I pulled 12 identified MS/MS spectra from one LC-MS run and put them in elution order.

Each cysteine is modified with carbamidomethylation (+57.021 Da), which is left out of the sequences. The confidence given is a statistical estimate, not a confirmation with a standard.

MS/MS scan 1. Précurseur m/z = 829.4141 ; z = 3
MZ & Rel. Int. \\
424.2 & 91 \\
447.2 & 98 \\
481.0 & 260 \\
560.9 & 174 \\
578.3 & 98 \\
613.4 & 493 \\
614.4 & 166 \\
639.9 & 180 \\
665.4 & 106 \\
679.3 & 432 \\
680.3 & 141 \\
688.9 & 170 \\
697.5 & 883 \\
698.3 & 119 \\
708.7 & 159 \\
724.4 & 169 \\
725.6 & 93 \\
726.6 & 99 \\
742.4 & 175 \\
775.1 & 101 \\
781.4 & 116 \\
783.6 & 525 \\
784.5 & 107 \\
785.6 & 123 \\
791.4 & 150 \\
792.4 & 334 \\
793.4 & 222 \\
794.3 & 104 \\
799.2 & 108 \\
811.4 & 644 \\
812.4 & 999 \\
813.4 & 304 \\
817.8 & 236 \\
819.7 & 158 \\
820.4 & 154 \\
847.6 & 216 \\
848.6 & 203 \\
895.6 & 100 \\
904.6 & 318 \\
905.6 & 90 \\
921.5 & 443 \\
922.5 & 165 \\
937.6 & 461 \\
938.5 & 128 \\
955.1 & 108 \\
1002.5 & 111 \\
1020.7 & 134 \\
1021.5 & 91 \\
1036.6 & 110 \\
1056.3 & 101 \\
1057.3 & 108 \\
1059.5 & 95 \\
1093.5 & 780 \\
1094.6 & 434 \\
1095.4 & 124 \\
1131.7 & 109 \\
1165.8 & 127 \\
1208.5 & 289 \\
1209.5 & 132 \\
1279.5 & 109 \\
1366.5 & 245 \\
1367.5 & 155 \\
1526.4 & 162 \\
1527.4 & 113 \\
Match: RKVTKPHLCSADGDEITMANSR (very high, 99%)
Marked peaks: b7^2+ = 424.2 | y4 = 447.2 | b8^2+ = 481.0 | b9^2+ = 560.9 | y5 = 578.3 | b5 = 613.4 | b5 iso1 = 614.4 | b11^2+ = 639.9 | y6 = 679.3 | y6 iso1 = 680.3 | b12^2+ = 697.5 | b14^2+ = 783.6 | y7 = 792.4 | y7 iso1 = 793.4 | y15-18^2+ = 811.4 | y15^2+ = 820.4 | b7 = 847.6 | b16-18^2+ = 895.6 | b16^2+ = 904.6 | y8 = 921.5 | y8 iso1 = 922.5 | y17^2+ = 937.6 | b17^2+ = 955.1 | b18^2+ = 1020.7 | y9 = 1036.6 | b19^2+ = 1056.3 | y10 = 1093.5 | y10 iso1 = 1094.6 | y21^2+ = 1165.8 | y11 = 1208.5 | y11 iso1 = 1209.5 | y12 = 1279.5 | y13 = 1366.5 | y13 iso1 = 1367.5

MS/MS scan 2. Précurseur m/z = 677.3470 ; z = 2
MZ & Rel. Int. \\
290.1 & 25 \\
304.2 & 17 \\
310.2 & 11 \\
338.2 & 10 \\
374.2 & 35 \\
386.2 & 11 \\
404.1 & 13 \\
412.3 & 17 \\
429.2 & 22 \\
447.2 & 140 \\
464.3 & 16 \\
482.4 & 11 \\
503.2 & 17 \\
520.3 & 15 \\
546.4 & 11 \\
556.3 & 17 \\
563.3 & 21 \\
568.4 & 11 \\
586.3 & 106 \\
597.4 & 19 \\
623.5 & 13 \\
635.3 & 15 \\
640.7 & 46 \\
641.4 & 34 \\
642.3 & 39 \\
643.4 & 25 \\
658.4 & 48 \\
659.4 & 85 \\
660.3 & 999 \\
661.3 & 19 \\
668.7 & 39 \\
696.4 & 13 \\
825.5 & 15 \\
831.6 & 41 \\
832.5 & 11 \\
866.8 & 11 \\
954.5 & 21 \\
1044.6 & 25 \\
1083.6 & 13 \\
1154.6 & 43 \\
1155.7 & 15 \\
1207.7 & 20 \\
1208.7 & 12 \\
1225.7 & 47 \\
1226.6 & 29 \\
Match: KAAEEEVSSLYK (high, 90%)
Marked peaks: y5 = 597.4 | b6-17 = 641.4 | b6 = 658.4 | precursor-18^2+ = 668.7 | y8 = 954.5 | b10 = 1044.6 | y10 = 1154.6 | y10 iso1 = 1155.7 | y11 = 1225.7 | y11 iso1 = 1226.6

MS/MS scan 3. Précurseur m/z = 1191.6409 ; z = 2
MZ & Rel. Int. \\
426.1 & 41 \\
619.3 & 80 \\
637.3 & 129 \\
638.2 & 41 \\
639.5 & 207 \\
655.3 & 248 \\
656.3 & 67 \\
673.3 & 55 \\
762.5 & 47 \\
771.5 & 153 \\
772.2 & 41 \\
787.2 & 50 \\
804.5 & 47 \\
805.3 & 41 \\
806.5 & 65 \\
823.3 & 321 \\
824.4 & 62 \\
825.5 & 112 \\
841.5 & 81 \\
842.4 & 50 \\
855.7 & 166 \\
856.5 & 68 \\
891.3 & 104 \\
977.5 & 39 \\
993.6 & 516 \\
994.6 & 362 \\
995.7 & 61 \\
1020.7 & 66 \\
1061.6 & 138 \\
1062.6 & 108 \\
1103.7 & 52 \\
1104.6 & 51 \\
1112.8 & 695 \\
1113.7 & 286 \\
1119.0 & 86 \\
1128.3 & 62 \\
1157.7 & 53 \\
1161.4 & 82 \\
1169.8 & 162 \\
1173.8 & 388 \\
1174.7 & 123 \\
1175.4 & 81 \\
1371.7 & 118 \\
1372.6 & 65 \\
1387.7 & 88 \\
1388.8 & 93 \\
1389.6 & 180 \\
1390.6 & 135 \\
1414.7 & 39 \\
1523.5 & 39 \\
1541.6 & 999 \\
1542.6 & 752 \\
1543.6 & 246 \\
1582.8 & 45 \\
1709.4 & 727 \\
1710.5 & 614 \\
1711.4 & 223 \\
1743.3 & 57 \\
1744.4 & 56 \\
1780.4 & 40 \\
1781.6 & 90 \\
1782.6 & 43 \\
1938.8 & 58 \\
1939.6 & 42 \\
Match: GTPSTGTAPAPGPTPVPASVPRPAAK (high, 90%)
Marked peaks: b5-18 = 426.1 | y6 = 639.5 | b8-18 = 655.3 | b8-18 iso1 = 656.3 | b8 = 673.3 | y16-18^2+ = 762.5 | y16^2+ = 771.5 | b10-18 = 823.3 | b10-18 iso1 = 824.4 | y8 = 825.5 | b10 = 841.5 | b10 iso1 = 842.4 | y18^2+ = 855.7 | y19^2+ = 891.3 | b12-18 = 977.5 | y10 = 993.6 | y10 iso1 = 994.6 | y22^2+ = 1020.7 | y24-18^2+ = 1103.7 | y24^2+ = 1112.8 | b14-18 = 1175.4 | b16-18 = 1371.7 | b16-18 iso1 = 1372.6 | y14 = 1387.7 | y14 iso1 = 1388.8 | b16 = 1389.6 | b16 iso1 = 1390.6 | y16 = 1541.6 | y16 iso1 = 1542.6

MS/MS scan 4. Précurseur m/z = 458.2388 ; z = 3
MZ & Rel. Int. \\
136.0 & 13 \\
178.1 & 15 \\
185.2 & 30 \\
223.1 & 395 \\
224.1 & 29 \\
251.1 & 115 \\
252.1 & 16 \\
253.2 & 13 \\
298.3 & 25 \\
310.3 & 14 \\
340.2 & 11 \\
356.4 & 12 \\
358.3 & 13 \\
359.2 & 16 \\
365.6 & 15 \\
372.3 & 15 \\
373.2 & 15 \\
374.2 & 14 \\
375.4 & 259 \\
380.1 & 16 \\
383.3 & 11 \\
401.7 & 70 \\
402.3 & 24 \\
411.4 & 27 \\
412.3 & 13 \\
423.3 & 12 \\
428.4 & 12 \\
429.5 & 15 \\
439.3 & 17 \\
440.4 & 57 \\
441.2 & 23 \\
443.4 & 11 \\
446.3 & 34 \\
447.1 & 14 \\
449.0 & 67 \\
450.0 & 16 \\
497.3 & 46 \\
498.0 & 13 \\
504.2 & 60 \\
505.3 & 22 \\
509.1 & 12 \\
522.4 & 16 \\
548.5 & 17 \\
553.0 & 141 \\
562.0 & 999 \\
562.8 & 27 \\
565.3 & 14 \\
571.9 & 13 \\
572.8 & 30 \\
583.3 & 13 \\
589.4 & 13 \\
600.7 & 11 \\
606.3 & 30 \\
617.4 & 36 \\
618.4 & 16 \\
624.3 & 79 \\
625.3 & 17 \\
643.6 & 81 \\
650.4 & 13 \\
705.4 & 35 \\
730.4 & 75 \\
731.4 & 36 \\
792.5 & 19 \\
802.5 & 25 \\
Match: SYEEDVKVLYK (very high, 99%)
Marked peaks: a2 = 223.1 | b2 = 251.1 | y6^2+ = 375.4 | y8^2+ = 497.3 | y4-18 = 504.2 | y9-18^2+ = 553.0 | y9^2+ = 562.0 | b5-18 = 606.3 | b5 = 624.3 | b5 iso1 = 625.3 | y10^2+ = 643.6

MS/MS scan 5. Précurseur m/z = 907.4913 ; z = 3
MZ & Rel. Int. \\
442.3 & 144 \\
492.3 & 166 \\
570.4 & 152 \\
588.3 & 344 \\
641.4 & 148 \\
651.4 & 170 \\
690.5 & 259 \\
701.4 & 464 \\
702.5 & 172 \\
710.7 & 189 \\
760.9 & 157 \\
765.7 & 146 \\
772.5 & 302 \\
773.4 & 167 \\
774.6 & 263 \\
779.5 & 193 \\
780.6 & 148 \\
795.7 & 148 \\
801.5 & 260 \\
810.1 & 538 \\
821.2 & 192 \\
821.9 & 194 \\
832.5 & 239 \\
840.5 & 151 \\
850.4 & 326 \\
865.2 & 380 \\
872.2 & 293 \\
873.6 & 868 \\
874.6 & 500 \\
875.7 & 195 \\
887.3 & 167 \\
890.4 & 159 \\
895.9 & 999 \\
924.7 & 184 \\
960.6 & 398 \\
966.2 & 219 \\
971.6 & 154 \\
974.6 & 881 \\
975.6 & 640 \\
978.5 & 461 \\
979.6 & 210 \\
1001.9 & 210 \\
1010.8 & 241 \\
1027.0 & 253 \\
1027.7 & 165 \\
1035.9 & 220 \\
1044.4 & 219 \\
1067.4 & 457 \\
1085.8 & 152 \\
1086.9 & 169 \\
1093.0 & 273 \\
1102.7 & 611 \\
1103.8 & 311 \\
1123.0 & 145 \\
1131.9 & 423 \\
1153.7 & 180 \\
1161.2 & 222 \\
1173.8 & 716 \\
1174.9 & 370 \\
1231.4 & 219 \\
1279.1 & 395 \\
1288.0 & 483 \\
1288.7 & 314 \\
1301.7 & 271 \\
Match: EAVTHLQAQKAELQAQTTALEQAIK (very high, 99%)
Marked peaks: y4-17 = 442.3 | y5-18 = 570.4 | y5 = 588.3 | b6 or y12^2+ = 651.4 | y6 = 701.4 | y6 iso1 = 702.5 | b13^2+ = 710.7 | y7 = 772.5 | y7 iso1 = 773.4 | b14^2+ = 774.6 | b7 = 779.5 | b15^2+ = 810.1 | b8-18 = 832.5 | b8 = 850.4 | y16^2+ = 872.2 | y8 = 873.6 | y8 iso1 = 874.6 | b17^2+ = 924.7 | b18-18^2+ = 966.2 | y18^2+ = 971.6 | y9 = 974.6 | y9 iso1 = 975.6 | b9 = 978.5 | b9 iso1 = 979.6 | b19^2+ = 1010.8 | y19^2+ = 1035.9 | b20^2+ = 1067.4 | y10 = 1102.7 | y10 iso1 = 1103.8 | b21^2+ = 1131.9 | y11 = 1173.8 | y11 iso1 = 1174.9 | b23^2+ = 1231.4 | b24^2+ = 1288.0 | y12 = 1301.7

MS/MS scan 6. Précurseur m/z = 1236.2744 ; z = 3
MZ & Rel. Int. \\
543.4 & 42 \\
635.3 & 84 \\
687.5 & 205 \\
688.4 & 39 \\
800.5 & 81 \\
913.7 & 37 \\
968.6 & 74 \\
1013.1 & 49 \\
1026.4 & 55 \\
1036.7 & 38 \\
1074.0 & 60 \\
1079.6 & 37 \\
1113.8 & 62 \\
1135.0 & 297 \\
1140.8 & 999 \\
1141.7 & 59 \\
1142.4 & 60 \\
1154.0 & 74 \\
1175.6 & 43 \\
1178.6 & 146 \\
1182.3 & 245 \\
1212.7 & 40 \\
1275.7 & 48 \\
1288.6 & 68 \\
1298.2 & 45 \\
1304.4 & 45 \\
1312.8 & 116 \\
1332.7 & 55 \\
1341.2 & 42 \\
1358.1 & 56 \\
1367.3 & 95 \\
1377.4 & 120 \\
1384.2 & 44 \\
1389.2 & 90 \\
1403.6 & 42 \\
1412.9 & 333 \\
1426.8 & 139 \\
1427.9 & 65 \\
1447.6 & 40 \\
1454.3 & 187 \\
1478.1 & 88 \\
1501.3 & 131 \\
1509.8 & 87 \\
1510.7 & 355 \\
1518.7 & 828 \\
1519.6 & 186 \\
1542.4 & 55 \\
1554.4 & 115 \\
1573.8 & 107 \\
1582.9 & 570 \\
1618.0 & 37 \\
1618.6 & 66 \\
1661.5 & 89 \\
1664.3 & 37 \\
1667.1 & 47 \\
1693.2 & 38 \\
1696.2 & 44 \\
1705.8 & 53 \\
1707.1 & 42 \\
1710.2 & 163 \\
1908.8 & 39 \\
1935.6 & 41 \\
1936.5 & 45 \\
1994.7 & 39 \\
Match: SSLPSAGAPDAEFNPNTDHTRDNAQSLILPQLSSR (very high, 99%)
Marked peaks: b6 = 543.4 | y6 = 687.5 | y6 iso1 = 688.4 | y7 = 800.5 | y8 = 913.7 | y17^2+ = 968.6 | y27^3+ = 1013.1 | y28^3+ = 1036.7 | y10 = 1113.8 | y32^3+ or b22^2+ = 1140.8 | y33^3+ or b34^3+ = 1178.6 | y21^2+ = 1182.3 | b13-18 = 1212.7 | b25-18^2+ = 1288.6 | y12 or y23^2+ = 1312.8 | b26^2+ = 1341.2 | y24^2+ = 1377.4 | y25^2+ = 1412.9 | y13 = 1426.8 | y13 iso1 = 1427.9 | b28^2+ = 1454.3 | y27-18^2+ = 1509.8 | b29^2+ = 1510.7 | y27^2+ = 1518.7 | y28^2+ = 1554.4 | y29-18^2+ = 1573.8 | y29^2+ = 1582.9 | y30^2+ = 1618.6 | y32^2+ = 1710.2 | b19 = 1908.8

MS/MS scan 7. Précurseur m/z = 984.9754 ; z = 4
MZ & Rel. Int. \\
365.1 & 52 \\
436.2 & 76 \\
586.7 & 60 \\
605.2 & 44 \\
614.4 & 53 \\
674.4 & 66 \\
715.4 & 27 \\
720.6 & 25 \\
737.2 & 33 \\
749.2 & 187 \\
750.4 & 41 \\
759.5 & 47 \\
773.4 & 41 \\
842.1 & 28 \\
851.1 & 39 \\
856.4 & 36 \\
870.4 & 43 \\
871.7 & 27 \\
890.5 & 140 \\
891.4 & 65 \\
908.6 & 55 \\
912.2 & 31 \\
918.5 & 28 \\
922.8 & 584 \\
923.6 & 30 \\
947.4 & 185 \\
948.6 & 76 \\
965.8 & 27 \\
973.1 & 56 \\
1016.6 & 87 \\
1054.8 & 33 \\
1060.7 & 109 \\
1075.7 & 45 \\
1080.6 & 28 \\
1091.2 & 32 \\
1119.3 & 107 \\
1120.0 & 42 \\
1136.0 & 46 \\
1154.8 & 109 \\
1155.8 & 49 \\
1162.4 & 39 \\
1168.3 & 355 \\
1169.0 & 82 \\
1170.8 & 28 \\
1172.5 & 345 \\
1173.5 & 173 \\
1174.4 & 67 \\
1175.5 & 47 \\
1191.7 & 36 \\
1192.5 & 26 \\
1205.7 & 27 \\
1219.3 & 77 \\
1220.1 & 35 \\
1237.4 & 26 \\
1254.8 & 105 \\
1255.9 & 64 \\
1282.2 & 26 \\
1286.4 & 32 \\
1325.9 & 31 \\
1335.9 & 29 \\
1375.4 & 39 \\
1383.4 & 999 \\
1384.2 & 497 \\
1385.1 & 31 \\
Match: VQHAPPEMGPQPCAEASWQFFMSDKPLHLSVSLSK (very high, 99%)
Marked peaks: b3 = 365.1 | b4 = 436.2 | b7 = 759.5 | y8 = 870.4 | b8 = 890.5 | b8 iso1 = 891.4 | y24^3+ = 922.8 | b9 = 947.4 | b9 iso1 = 948.6 | y27^3+ = 1016.6 | y18^2+ = 1075.7 | y10 = 1080.6 | y19^2+ = 1119.3 | y20^2+ = 1154.8 | y31^3+ = 1168.3 | b31^3+ = 1169.0 | b11 = 1172.5 | b11 iso1 = 1173.5 | y21^2+ = 1219.3 | y22^2+ = 1254.8 | y24^2+ = 1383.4

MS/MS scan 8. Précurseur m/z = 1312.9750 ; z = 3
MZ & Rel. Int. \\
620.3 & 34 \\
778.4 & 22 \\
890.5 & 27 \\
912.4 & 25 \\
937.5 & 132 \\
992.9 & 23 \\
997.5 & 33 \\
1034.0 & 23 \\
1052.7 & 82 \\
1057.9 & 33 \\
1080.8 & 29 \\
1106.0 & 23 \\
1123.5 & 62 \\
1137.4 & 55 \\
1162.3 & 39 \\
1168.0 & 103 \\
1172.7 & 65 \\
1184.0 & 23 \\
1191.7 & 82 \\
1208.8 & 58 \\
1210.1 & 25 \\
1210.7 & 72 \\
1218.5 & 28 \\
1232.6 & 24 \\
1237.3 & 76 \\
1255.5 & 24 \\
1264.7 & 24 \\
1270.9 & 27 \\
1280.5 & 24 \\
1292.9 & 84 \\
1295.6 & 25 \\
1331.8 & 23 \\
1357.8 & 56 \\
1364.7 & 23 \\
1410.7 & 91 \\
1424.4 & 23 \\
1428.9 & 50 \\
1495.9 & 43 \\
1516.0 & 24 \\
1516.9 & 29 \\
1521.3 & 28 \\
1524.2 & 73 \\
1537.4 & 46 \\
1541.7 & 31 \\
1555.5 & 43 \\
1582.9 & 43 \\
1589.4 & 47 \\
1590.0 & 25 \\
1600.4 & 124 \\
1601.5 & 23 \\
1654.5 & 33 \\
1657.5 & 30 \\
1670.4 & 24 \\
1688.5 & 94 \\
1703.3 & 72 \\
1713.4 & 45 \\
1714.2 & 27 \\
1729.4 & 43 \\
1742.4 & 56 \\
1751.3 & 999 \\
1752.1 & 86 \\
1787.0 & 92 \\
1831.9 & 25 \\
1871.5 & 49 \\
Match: VQHAPPEMGPQPCAEASWQFFMSDKPLHLSVSLSK (high, 90%)
Marked peaks: y6 = 620.3 | b8 = 890.5 | y10 = 1080.8 | y31^3+ = 1168.0 | b11 = 1172.7 | y11-17 or y32^3+ = 1191.7 | y11 = 1208.8 | y13 = 1410.7 | y26^2+ = 1495.9 | y27^2+ = 1524.2 | y14 = 1541.7 | y28^2+ = 1590.0 | y29^2+ = 1654.5 | y31^2+ = 1751.3 | y32^2+ or b32-18^2+ = 1787.0

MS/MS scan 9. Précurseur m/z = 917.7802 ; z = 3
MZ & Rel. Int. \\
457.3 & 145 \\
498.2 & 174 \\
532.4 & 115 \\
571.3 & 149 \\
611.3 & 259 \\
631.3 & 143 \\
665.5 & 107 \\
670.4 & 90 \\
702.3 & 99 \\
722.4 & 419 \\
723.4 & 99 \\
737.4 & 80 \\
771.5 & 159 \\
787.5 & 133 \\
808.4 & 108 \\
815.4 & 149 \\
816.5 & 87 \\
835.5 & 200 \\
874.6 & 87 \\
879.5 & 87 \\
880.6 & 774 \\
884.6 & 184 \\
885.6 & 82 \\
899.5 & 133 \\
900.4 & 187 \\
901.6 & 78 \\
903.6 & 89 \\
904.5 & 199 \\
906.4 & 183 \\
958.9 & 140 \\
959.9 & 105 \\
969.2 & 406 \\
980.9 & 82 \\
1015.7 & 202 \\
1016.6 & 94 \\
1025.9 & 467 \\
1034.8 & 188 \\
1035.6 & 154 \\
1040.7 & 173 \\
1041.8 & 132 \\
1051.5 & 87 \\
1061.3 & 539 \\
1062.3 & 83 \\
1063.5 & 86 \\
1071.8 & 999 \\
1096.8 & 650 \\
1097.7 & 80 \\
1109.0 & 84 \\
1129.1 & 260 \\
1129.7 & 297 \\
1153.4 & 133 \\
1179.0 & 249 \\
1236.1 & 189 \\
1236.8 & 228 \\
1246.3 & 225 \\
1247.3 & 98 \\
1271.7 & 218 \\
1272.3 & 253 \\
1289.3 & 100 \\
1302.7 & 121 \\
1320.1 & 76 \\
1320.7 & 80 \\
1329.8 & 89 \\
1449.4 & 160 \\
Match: MEDALAALEQDECLKQALGETFIR (very high, 99%)
Marked peaks: b6 = 631.3 | y5 = 665.5 | b7 = 702.3 | y6 = 722.4 | y6 iso1 = 723.4 | b8 = 815.4 | b8 iso1 = 816.5 | y7 = 835.5 | y15^2+ = 904.5 | y8 = 906.4 | b17^2+ = 958.9 | y16^2+ = 969.2 | b18^2+ = 1015.7 | y17^2+ = 1025.9 | y9 = 1034.8 | y9 iso1 = 1035.6 | y18^2+ = 1061.3 | y19^2+ = 1096.8 | b20^2+ = 1109.0 | y20^2+ = 1153.4 | y22^2+ = 1246.3 | b23^2+ = 1289.3

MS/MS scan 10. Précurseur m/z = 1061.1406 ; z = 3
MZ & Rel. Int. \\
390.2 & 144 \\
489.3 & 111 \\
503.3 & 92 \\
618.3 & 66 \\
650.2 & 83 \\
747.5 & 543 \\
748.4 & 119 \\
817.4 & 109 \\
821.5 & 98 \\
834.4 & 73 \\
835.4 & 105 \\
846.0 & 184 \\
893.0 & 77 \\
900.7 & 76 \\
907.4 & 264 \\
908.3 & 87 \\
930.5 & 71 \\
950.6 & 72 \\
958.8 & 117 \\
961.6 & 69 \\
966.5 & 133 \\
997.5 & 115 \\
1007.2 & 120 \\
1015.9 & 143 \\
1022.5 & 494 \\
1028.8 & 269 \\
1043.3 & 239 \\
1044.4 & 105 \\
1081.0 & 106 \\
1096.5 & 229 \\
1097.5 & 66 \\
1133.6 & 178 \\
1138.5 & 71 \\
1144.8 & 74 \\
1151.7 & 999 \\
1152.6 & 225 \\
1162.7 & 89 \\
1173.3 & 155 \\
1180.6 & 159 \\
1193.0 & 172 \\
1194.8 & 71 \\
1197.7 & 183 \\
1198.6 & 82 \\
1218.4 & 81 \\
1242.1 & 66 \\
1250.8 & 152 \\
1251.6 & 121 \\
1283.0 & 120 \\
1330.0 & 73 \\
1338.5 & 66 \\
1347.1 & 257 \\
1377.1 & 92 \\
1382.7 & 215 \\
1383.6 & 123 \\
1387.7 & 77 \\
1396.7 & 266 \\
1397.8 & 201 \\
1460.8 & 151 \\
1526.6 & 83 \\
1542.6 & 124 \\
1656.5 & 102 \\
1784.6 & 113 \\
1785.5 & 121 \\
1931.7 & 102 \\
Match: IDIFEGCNFTGQCLEFVEDCPFLQSR (very high, 99%)
Marked peaks: y3 = 390.2 | b4 = 489.3 | y4 = 503.3 | b5 = 618.3 | y6 = 747.5 | y6 iso1 = 748.4 | b7-18 = 817.4 | b7 = 835.4 | b15^2+ = 893.0 | y14^2+ = 900.7 | y7 = 907.4 | y7 iso1 = 908.3 | b16^2+ = 966.5 | b17-18^2+ = 1007.2 | b17^2+ = 1015.9 | y8 = 1022.5 | b9 = 1096.5 | b9 iso1 = 1097.5 | y9-18 = 1133.6 | b19^2+ = 1138.5 | y9 = 1151.7 | y9 iso1 = 1152.6 | b10-17 = 1180.6 | b10 = 1197.7 | b10 iso1 = 1198.6 | b20^2+ = 1218.4 | y10 = 1250.8 | y10 iso1 = 1251.6 | y21^2+ = 1283.0 | y22^2+ = 1347.1 | b12 = 1382.7 | b12 iso1 = 1383.6 | b23-18^2+ = 1387.7 | b23^2+ = 1396.7 | b24^2+ = 1460.8 | y12 = 1526.6 | b13 = 1542.6 | b16 = 1931.7

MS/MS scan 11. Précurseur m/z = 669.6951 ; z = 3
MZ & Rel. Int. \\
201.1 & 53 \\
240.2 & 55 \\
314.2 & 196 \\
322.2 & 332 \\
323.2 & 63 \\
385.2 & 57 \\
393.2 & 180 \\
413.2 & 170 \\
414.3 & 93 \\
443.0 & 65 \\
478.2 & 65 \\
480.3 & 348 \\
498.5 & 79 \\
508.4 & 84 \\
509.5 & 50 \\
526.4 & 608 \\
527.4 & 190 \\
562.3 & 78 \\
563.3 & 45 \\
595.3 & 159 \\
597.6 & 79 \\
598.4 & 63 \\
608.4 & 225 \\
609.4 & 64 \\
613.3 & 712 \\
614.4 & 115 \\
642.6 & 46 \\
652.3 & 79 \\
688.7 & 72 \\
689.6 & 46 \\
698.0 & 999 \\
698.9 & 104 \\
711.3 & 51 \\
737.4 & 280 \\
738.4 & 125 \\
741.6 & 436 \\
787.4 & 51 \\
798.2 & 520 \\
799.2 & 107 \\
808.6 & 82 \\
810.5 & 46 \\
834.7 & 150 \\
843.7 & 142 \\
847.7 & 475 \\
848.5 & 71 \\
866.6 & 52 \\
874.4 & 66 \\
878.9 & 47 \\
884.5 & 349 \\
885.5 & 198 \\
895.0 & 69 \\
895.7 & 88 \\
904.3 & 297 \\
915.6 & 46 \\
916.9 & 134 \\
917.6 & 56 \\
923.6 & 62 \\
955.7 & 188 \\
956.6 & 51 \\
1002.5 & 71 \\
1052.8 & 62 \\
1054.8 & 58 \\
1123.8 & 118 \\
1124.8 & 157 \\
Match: SLIVLSGPWVAFEQSAFR (very high, 99%)
Marked peaks: b2 = 201.1 | b3 = 314.2 | y2 = 322.2 | y3 = 393.2 | b4 = 413.2 | y8^2+ = 478.2 | y4 = 480.3 | b5-18 = 508.4 | b5 = 526.4 | b5 iso1 = 527.4 | b11^2+ = 562.3 | b6-18 = 595.3 | y5 = 608.4 | y5 iso1 = 609.4 | b6 = 613.3 | b6 iso1 = 614.4 | b7-18 = 652.3 | y12^2+ = 698.0 | y6 = 737.4 | y6 iso1 = 738.4 | y13^2+ = 741.6 | y14^2+ = 798.2 | b16-18^2+ = 834.7 | b16^2+ = 843.7 | y15^2+ = 847.7 | y7 = 884.5 | y7 iso1 = 885.5 | y16-18^2+ = 895.0 | y16^2+ = 904.3 | b17^2+ = 916.9 | y8 = 955.7 | y8 iso1 = 956.6 | b11 = 1123.8

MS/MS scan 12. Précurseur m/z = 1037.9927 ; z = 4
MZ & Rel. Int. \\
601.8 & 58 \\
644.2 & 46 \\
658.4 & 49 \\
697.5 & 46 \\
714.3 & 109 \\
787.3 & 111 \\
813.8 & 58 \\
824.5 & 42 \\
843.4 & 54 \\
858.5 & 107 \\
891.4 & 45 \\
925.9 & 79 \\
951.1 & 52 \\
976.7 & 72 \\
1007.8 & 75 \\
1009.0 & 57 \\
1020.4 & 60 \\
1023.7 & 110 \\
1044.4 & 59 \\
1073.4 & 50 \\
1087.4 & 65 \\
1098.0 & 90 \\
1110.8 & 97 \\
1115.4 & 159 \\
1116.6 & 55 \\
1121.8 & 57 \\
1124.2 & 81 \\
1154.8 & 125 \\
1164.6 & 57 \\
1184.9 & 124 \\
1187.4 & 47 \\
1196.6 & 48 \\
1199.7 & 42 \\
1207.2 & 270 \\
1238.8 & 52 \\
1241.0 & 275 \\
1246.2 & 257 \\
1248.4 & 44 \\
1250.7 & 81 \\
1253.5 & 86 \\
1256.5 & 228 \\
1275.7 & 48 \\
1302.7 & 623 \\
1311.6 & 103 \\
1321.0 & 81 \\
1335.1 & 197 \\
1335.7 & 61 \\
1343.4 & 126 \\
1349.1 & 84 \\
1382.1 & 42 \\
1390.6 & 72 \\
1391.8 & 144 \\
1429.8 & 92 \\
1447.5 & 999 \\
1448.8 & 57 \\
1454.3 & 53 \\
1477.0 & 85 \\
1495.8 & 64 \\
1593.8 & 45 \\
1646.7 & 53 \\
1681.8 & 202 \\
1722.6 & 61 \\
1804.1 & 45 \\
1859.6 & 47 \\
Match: NEWTSYYEEVAHVLEELDTTIKELPDWAEDEPVAK (very high, 99%)
Marked peaks: y6 = 658.4 | y7 = 787.3 | y8 = 858.5 | b15^2+ = 925.9 | y9 = 1044.4 | b8 = 1073.4 | b27^3+ = 1098.0 | b19^2+ = 1154.8 | b20-18^2+ = 1196.6 | y31^3+ = 1207.2 | y32^3+ = 1241.0 | b31^3+ = 1246.2 | b21-18^2+ or b21-17^2+ = 1253.5 | y11 = 1256.5 | y33^3+ = 1302.7 | b33^3+ or y23-18^2+ = 1311.6 | y23^2+ = 1321.0 | b34^3+ = 1335.1 | b23^2+ = 1390.6 | b24^2+ = 1447.5 | b25^2+ = 1495.8 | b28^2+ = 1681.8 | b30^2+ = 1804.1

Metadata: Organism of origin: Rattus norvegicus. Experimental condition: strain: Brown Norway; material: retina. Enzyme: trypsin. Tandem mass spectra were obtained on LTQ Orbitrap Velos. Fragment masses are of low resolution, good to about 0.5 m/z.